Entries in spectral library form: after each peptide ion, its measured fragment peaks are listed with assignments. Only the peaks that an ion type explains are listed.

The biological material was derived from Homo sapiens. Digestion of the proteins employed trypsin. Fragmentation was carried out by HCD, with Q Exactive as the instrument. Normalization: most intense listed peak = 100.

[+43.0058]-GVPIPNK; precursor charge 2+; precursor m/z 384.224
101.035(5) = b1
129.102(12) = y1-18
130.087(2) = y1-17
147.113(5) = y1
172.108(7) = a2
183.149(30) = internal PI-28
184.108(2) = internal PN-28
200.103(6) = b2
211.144(10) = internal PI
212.103(20) = internal PN
244.129(4) = y2-17
261.156(12) = y2
284.676(12) = y5^2
340.198(7) = y3-18
341.181(7) = y3-17
358.209(100) = y3
471.293(5) = y4
568.346(14) = y5
Chance of being right: 0.90